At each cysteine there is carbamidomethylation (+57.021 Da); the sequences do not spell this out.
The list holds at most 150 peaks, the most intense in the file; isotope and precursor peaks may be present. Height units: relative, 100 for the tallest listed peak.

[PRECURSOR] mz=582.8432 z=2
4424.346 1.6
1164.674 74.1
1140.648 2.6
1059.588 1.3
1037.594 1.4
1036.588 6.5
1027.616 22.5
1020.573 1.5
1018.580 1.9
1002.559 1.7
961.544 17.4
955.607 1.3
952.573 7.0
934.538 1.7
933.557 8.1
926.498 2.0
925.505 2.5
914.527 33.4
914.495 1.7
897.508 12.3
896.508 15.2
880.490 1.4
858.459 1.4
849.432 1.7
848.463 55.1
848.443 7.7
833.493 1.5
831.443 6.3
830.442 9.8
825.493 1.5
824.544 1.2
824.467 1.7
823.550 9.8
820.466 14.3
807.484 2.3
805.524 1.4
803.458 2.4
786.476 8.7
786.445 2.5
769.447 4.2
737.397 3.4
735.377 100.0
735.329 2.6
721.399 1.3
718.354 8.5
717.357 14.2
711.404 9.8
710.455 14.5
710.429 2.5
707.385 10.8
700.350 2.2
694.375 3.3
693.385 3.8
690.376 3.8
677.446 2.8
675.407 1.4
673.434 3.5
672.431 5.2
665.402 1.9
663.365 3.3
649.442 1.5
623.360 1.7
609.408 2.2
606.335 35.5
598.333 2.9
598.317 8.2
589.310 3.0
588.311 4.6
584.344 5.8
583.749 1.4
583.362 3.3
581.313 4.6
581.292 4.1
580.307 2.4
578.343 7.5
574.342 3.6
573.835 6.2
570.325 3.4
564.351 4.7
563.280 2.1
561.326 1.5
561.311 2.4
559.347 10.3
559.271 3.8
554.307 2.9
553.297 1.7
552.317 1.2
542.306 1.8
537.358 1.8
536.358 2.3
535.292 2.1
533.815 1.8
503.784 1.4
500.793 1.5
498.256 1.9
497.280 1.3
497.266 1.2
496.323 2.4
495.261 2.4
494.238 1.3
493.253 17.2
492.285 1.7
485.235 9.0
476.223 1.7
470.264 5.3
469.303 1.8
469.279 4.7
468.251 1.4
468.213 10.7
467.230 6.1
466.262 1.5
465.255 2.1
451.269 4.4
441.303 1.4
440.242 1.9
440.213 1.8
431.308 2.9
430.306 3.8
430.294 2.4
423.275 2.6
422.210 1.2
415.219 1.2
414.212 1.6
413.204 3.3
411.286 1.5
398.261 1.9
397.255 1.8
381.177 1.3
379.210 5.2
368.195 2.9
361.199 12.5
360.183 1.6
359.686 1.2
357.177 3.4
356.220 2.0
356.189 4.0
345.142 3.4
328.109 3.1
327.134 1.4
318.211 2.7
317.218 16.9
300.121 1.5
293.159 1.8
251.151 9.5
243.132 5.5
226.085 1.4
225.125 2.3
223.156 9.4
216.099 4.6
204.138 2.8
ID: HLQNLEILGK
Probability correct: 99%
Calculated mass: 1163.6663 Da
Cleavages seen: 9 of 9
Residues the ladder does not order: none
Fragment matches:
- y2, 204.138
- a2, 223.156
- b2, 251.151
- y3, 317.218
- int. LEI, 356.220
- int. NLE, 357.177
- b6-NH3^2, 359.686
- b3-H2O, 361.199
- b6^2, 368.195
- b3, 379.210
- y4, 430.306
- a4, 465.255
- int. LQNL, 469.279
- int. LEIL, 469.303
- int. NLEI, 470.264
- b4-NH3, 476.223
- int. QNLE, 485.235
- b4, 493.253
- y5, 559.347
- precursor-H2O^2, 573.835
- a5, 578.343
- b5, 606.335
- y6, 672.431
- y6+i, 673.434
- a6, 707.385
- b6, 735.377
- y7-NH3, 769.447
- y7, 786.476
- a7, 820.466
- b7-H2O, 830.442
- b7-H2O+i, 831.443
- b7, 848.463
- y8-H2O, 896.508
- y8-H2O+i, 897.508
- y8, 914.527
- a8, 933.557
- b8, 961.544
- b9, 1018.580
- y9, 1027.616
- precursor, 1164.674

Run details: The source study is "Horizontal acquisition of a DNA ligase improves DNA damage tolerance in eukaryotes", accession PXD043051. Material from Adineta vaga was analysed. Experimental condition: material: whole animal soluble protein extract. The enzyme used for digestion was trypsin. Instrument = timsTOF Pro.